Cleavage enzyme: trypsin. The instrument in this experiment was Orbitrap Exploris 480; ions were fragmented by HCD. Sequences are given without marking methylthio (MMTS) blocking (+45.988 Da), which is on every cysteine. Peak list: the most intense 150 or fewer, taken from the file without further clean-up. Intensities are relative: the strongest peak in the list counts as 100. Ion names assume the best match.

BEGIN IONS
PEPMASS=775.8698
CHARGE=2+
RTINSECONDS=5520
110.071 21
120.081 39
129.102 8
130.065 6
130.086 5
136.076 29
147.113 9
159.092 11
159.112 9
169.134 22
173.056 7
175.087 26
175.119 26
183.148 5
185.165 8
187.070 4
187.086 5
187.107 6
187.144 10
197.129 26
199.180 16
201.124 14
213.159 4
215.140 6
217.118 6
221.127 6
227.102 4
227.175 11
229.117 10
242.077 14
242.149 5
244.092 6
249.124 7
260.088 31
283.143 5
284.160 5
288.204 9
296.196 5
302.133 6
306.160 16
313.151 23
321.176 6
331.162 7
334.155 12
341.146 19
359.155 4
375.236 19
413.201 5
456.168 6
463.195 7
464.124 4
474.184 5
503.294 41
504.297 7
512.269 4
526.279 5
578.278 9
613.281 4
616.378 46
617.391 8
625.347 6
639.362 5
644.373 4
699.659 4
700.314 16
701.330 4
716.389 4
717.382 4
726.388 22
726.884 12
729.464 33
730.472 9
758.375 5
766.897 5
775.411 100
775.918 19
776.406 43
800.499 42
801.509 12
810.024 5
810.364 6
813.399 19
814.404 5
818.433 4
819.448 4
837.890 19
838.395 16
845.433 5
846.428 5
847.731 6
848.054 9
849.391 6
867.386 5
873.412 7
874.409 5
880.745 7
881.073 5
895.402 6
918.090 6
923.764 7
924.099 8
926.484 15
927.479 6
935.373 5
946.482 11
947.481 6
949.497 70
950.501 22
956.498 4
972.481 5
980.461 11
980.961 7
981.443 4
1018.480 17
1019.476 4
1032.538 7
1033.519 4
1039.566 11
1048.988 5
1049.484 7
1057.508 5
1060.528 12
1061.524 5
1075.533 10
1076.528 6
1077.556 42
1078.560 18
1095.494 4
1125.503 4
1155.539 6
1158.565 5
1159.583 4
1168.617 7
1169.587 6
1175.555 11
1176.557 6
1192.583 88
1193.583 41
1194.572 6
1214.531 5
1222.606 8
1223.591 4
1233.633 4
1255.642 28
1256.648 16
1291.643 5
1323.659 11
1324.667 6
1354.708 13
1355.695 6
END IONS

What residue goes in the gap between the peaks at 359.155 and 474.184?
Gap: 115.029 | Match: aspartate (D) | Residue mass: 115.027

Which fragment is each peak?
175.12 y1, 288.20 y2, 375.24 y3, 503.29 y4, 616.38 y5, 729.46 y6, 800.50 y7, 949.50 y8, 1077.56 y9, 1192.58 y10, 1291.64 y11, 173.06 b2, 260.09 b3, 359.16 b4, 474.18 b5, 1060.53 y9-NH3, 1175.56 y10-NH3, 242.08 b3-H2O, 341.15 b4-H2O, 456.17 b5-H2O, 331.16 a4, 302.13 DSV internal, 464.12 DQCA internal, 504.30 y4 M+1, 730.47 y6 M+1, 801.51 y7 M+1, 950.50 y8 M+1, 1061.52 y9-NH3 M+1, 1078.56 y9 M+1, 1176.56 y10-NH3 M+1, 1193.58 y10 M+1

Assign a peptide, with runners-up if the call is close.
{"GDSVDQCALIQSIR": 0.99}

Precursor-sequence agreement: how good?
The calculated value is m/z 775.8687, and the resulting error is +1.4 ppm.

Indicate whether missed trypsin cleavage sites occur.
None present.